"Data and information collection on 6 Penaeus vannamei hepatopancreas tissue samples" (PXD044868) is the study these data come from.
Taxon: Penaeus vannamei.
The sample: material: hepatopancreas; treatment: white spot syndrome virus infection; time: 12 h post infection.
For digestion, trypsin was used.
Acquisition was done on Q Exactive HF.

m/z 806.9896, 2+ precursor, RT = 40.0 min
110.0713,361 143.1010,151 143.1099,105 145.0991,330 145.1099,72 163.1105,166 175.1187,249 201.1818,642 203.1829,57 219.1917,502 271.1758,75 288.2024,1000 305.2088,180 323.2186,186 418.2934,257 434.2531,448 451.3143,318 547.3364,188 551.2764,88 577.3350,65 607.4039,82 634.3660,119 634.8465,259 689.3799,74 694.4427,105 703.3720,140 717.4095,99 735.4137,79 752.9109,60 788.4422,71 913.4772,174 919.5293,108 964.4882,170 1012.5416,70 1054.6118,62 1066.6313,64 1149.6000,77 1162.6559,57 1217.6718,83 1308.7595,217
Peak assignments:
y1 +K[iTRAQ8plex]	451.3143
y3 +GV	607.4039
y4 +S	694.4427
y8	1066.6313
b1 +[iTRAQ8plex]-E	434.2531
b2 +L	547.3364
b3 +S	634.3660
b4 +T	735.4137
b6 +AL	919.5293
b9 +SGV	1162.6559
b4-18	717.4095
b5-18	788.4422
cleaved tag	305.2088
Best hit: [iTRAQ8plex]-ELSTALSGVK[iTRAQ8plex], probability 99%
Modified residues: an iTRAQ 8-plex tag on the N-terminus and an iTRAQ 8-plex tag on K10; Error: -0.6 ppm; Bonds covered: 7 of 9; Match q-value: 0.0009; Source protein: Suppressor enhancer of lin-12 protein 9 (C7M84_004195, A0A423TL35); Residues: 51-60; Organism: Penaeus vannamei; Residues the ladder does not order: A5-L6, G8-V9